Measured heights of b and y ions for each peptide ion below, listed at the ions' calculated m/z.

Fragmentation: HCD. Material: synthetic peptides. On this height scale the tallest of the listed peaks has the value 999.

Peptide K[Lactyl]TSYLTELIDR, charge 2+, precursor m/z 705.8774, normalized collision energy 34
175.119 298 y1
290.146 73 y2
302.171 292 b2
389.203 176 b3
403.230 66 y3
516.314 153 y4
552.266 24 b4
645.357 105 y5
746.404 448 y6
859.488 406 y7
1022.552 276 y8
1109.584 999 y9
1210.631 339 y10

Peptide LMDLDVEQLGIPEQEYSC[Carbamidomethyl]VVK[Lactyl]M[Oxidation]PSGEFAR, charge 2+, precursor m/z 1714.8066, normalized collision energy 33
175.119 96 y1
245.132 53 b2
246.156 35 y2
360.159 155 b3
393.224 73 y3
473.243 42 b4
522.267 43 y4
579.289 94 y5
588.270 105 b5
666.321 42 y6
687.338 111 b6
763.373 999 y7
910.409 160 y8
944.439 82 b8
1110.525 111 y9
1114.545 70 b10
1209.593 72 y10

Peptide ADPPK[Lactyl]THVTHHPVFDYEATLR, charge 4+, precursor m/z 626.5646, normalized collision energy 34
175.119 548 y1
187.071 622 b2
288.203 110 y2
389.251 231 y3
410.203 67 b7++
460.288 867 y4
562.286 162 y14+++
589.330 898 y5
605.809 365 y10++
641.655 112 y16+++
708.360 172 y17+++
740.711 999 y18+++
773.062 874 y19+++
842.926 138 y14++
911.455 92 y15++
961.979 237 y16++
1062.037 102 y17++
1210.610 204 y10

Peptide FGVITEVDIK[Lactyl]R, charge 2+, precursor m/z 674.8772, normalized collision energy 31
175.119 999 y1
205.097 359 b2
304.166 742 b3
375.235 125 y2
466.756 15 y7++
488.319 260 y3
523.298 78 y8++
601.343 11 y10++
603.346 255 y4
702.414 341 y5
831.457 328 y6
932.505 983 y7
974.519 10 b9
1045.589 497 y8
1174.635 34 b10
1201.679 72 y10

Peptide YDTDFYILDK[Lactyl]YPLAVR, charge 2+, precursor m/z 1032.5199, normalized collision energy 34
175.119 452 y1
274.187 150 y2
279.098 325 b2
345.224 117 y3
380.145 86 b3
495.172 229 b4
555.361 621 y5
642.241 169 b5
718.425 357 y6
918.541 970 y7
1146.652 999 y9
1259.736 703 y10
1422.799 504 y11
1569.868 119 y12
1684.895 47 y13

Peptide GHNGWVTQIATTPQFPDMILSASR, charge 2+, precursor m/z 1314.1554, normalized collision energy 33
175.119 136 y1
195.088 392 b2
309.131 117 b3
366.152 197 b4
420.220 99 y4
533.304 117 y5
552.231 318 b5
651.300 412 b6
752.347 140 b7
777.429 509 y7
880.406 198 b8
989.508 327 y9
993.490 178 b9
1064.527 198 b10
1136.577 85 y10
1266.623 72 b12
1361.688 999 y12
1363.675 89 b13
1462.736 216 y13
1563.784 235 y14
1634.821 388 y15
1747.905 169 y16
1875.963 111 y17
1977.011 110 y18

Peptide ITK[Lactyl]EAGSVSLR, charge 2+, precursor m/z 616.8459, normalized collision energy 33
175.119 98 y1
215.139 86 b2
288.203 29 y2
375.235 94 y3
380.198 9 b7++
415.255 38 b3
474.303 51 y4
509.780 123 y9++
544.298 26 b4
560.304 61 y10++
561.336 80 y5
618.357 440 y6
672.356 12 b6
689.394 801 y7
818.437 999 y8
1018.553 469 y9
1119.600 169 y10

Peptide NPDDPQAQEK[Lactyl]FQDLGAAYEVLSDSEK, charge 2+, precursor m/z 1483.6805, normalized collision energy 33
363.187 618 y3
442.157 460 b4
478.214 330 y4
565.246 832 y5
678.330 999 y6
738.305 208 b7
777.399 549 y7
906.441 317 y8
1069.505 385 y9
1140.542 453 y10
1211.579 243 y11
1268.600 628 y12
1381.685 369 y13

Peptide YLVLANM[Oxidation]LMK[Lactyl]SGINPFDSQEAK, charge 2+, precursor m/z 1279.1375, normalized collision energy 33
218.150 144 y2
277.155 959 b2
376.223 393 b3
562.283 324 y5
921.431 999 y8
1035.474 565 y9
1205.580 482 y11
1292.612 317 y12

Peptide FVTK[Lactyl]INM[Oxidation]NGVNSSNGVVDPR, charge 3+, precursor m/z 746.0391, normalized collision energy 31
175.119 117 y1
194.103 3 y3++
247.144 91 b2
272.172 999 y2
348.192 198 b3
387.199 39 y3
461.739 8 b7++
486.267 29 y4
518.760 6 b8++
547.271 92 b9++
548.308 23 b4
585.336 17 y5
642.357 53 y6
657.823 11 y13++
661.392 58 b5
756.400 42 y7
843.432 30 y8
922.470 2 b7
925.459 7 b17++
930.464 48 y9
1036.513 1 b8
1044.507 71 y10
1093.535 12 b9
1143.575 2 y11
1192.603 7 b10
1306.646 1 b11
1314.640 12 y13

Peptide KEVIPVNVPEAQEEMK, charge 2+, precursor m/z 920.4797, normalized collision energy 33
147.113 112 y1
258.145 243 b2
278.153 61 y2
357.213 236 b3
470.297 484 b4
536.238 51 y4
664.297 54 y5
735.334 150 y6
864.377 54 y7
879.530 95 b8
961.430 818 y8
1060.498 108 y9
1174.541 131 y10
1273.609 67 y11
1370.662 999 y12
1483.746 37 y13

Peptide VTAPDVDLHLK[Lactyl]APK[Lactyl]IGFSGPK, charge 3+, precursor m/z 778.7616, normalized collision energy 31
147.113 288 y1
201.123 893 b2
244.166 999 y2
272.160 151 b3
301.187 271 y3
353.200 122 y7++
388.219 135 y4
484.240 22 b5
501.785 465 y9++
531.285 511 b10++
535.287 46 y5
537.303 144 y10++
583.309 98 b6
592.309 452 y6
666.862 23 b12++
705.393 201 y7
762.433 187 y13++
818.975 175 y14++
876.488 95 y15++
905.509 67 y8
926.022 255 y16++
948.479 39 b9
983.536 368 y17++
1002.562 812 y9
1032.062 808 y18++
1061.563 115 b10
1067.581 385 y19++
1073.599 372 y10
1118.105 153 y20++
1273.715 273 y11
1386.799 262 y12
1523.858 30 y13
1636.942 14 y14

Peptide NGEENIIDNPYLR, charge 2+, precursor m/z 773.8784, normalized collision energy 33
172.072 234 b2
175.119 677 y1
288.203 83 y2
301.114 355 b3
430.157 90 b4
548.319 458 y4
657.284 135 b6
662.362 646 y5
777.389 460 y6
890.473 999 y7
1003.557 251 y8
1117.600 414 y9
1246.643 328 y10